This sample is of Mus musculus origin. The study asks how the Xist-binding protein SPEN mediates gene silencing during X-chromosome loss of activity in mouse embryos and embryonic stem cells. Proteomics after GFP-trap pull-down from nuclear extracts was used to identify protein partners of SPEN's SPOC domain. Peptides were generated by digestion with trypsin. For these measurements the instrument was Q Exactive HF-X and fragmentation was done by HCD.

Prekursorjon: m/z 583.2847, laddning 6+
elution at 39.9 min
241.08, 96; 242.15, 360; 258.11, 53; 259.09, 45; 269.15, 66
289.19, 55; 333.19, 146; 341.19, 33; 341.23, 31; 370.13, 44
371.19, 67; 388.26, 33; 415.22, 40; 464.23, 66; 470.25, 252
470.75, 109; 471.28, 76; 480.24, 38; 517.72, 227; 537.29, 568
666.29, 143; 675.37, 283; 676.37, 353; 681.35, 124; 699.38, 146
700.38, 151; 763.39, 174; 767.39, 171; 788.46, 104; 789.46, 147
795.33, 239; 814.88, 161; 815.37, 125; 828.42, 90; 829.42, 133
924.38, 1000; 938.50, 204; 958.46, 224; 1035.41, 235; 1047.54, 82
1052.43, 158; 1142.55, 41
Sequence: ILTKPDSHWEATATVSEADNSVHQNPEPQHR - toss-up, 60%
Marked peaks: [(269.15, "y4++"), (537.29, "y4"), (681.35, "b12-H2O++"), (763.39, "y6"), (767.39, "b14-H2O++"), (814.88, "y14++"), (1142.55, "y9")]
Looks chimeric with: IQEESDMWK, charge 2, m/z 583.26; its peaks: b2 242.15, y2 333.19, b3 371.19, y3 464.23, y5 666.29, y6 795.33, y7 924.38